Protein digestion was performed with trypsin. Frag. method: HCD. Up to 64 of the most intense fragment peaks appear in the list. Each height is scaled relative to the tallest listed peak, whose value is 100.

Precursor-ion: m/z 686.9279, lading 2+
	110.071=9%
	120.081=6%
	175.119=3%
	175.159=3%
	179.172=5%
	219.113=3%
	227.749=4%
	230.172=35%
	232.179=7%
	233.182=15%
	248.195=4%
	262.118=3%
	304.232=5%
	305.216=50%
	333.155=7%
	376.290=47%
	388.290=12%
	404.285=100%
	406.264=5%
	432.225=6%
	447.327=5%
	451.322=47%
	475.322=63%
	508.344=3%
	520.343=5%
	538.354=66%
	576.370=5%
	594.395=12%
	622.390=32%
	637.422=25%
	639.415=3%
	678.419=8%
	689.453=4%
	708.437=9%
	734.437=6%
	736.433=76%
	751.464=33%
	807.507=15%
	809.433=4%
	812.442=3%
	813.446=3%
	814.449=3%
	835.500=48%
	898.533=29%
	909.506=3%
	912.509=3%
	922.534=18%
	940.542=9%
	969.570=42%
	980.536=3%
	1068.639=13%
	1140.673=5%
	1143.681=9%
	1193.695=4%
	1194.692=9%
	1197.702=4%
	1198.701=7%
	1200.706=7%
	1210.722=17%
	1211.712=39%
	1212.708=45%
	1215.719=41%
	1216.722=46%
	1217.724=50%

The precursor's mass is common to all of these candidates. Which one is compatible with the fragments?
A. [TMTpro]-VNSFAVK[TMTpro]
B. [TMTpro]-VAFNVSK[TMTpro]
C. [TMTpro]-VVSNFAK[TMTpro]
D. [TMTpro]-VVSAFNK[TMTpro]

B, peptide [TMTpro]-VAFNVSK[TMTpro]. The b and y ions that match come to 4 for A, 12 for B, 4 for C and 4 for D.

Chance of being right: 99%
Peak annotations:
  451.322 y1
  538.354 y2
  637.422 y3
  751.464 y4
  898.533 y5
  969.570 y6
  404.285 b1
  475.322 b2
  622.390 b3
  736.433 b4
  835.500 b5
  922.534 b6
  520.343 y2-H2O
  734.437 y4-NH3
  376.290 a1
  447.327 a2
  594.395 a3
  708.437 a4
  807.507 a5
  678.419 precursor-NH3++
  219.113 int(AF)
  262.118 int(FN)
  333.155 int(AFN)
  432.225 int(AFNV)
  120.081 immonium F
  305.216 cleaved tag